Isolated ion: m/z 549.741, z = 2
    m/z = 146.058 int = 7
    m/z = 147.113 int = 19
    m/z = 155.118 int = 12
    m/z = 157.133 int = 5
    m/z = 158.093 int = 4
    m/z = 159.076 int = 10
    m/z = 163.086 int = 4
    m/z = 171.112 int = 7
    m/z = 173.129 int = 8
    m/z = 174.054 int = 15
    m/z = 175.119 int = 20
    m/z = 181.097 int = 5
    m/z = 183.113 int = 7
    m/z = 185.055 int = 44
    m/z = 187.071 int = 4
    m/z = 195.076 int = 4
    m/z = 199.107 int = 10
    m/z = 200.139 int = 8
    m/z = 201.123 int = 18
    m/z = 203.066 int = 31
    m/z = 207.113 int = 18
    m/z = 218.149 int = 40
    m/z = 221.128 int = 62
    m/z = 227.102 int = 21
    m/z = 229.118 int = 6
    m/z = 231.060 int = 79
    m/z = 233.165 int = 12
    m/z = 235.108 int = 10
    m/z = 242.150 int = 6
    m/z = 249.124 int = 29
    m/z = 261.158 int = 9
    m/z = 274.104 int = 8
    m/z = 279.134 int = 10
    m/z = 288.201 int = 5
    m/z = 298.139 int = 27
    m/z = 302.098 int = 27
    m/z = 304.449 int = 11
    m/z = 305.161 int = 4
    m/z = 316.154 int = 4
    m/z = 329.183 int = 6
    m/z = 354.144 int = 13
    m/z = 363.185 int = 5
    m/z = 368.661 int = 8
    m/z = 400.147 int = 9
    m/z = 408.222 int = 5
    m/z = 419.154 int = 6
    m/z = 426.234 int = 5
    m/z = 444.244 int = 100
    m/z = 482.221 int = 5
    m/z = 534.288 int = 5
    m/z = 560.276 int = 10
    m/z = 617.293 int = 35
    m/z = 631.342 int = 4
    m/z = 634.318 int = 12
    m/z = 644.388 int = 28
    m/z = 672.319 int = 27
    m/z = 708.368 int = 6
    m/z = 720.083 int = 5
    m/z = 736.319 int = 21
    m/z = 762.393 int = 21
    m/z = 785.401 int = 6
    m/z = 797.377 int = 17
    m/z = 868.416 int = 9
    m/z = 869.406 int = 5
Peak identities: y1 = 147.113, y2 = 218.149, y4 = 444.244, y5 = 634.318, y6 = 797.377, y7 = 868.416, b2 = 231.060, b3 = 302.098, y2-H2O = 200.139, y2-NH3 = 201.123, y3-H2O = 329.183, y4-H2O = 426.234, y5-NH3 = 617.293, a2 = 203.066, a3 = 274.104, internal-DA-CO = 159.076, internal-DA = 187.071, internal-PE-CO = 199.107, internal-AY-CO = 207.113, internal-PE = 227.102, internal-AY = 235.108, internal-PEA = 298.139, internal-YW[+3.9949] = 354.144
Best match: DDAYW[+3.9949]PEAK
Confidence: good
Could also be: none close
Formula: C49H67N11O18; Bond coverage: 6 of 8; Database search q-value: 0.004; Source protein: Scaffold attachment factor B1 (SAFB, Q15424); Residues: 720-728; Protein's organism: Homo sapiens; Observed mass: 1097.467 Da

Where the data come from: The sample is from Homo sapiens. Cleaved with trypsin. Instrument of acquisition: Q Exactive HF. The peak lists were processed by MaxQuant, which moves fragments of known charge to their 1+ m/z.